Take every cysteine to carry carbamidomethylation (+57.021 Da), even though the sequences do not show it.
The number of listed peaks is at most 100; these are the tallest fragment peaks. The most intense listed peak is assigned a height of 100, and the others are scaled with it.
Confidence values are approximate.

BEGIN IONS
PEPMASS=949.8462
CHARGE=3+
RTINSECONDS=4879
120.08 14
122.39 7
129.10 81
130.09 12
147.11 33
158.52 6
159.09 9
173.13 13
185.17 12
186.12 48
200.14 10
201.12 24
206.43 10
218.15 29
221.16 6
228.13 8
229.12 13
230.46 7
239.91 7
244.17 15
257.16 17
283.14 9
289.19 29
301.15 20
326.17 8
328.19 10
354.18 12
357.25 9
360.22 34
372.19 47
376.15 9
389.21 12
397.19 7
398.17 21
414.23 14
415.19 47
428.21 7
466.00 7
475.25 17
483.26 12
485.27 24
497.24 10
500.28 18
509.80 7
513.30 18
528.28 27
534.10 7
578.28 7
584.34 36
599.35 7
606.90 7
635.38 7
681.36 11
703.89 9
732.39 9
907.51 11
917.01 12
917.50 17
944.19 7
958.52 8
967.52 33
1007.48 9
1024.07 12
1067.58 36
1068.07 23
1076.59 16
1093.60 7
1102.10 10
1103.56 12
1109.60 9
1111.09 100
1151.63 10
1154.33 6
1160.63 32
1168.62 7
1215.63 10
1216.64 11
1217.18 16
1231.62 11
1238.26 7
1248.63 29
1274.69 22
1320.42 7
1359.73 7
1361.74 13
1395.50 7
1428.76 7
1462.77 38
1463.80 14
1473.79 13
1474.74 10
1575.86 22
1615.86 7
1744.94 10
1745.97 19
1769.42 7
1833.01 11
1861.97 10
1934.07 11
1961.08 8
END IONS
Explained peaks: 147.11: y1; 218.15: y2; 289.19: y3; 360.22: y4; 475.25: y5; 1076.59: y11; 1248.63: y13; 1361.74: y14; 681.36: y14²⁺; 1462.77: y15; 1575.86: y16; 1745.97: y18; 1833.01: y19; 917.01: y19²⁺; 1934.07: y20; 967.52: y20²⁺; 1024.07: y21²⁺; 1067.58: y22²⁺; 1111.09: y23²⁺; 1160.63: y24²⁺; 1217.18: y25²⁺; 1274.69: y26²⁺; 415.19: b4; 528.28: b5; 129.10: y1-H2O; 130.09: y1-NH3; 200.14: y2-H2O; 201.12: y2-NH3; 1231.62: y13-NH3; 958.52: y20-H2O²⁺; 1102.10: y23-H2O²⁺; 1151.63: y24-H2O²⁺; 283.14: b3-NH3; 397.19: b4-H2O; 398.17: b4-NH3; 500.28: a5; 944.19: prec-NH3³⁺; 186.12: internal GK; 229.12: internal DL; 301.15: internal GKD; 328.19: internal DLV; 389.21: internal SSLT; 414.23: internal GKDL; 120.08: Imm-F; 917.50: y19²⁺+i
Possible peptides:
1. [Carbamyl]-AGKDLVSSLTSGLLTIGDRFGGALDAAAK	98%
Mods: carbamylation on the N-terminus
Theoretical neutral mass: 2846.5138 Da
Precursor error: +1.0 ppm
Share of listed intensity explained: 63%
Protein's organism: Homo sapiens
Measured neutral mass: 2846.517 Da
Residues whose order the peaks leave open: A1-K3, G12-L13, G17-D18, R19-L24

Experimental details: Material from Homo sapiens was analysed. Experimental condition: clinical group: histologically normal; time: fetal; material: ovary; extract: basic reversed-phase peptide fractionation; method: basic reversed-phase fractionation, LTQ Orbitrap Elite; fraction: 03. For digestion, trypsin was used. Fragmentation was done with HCD.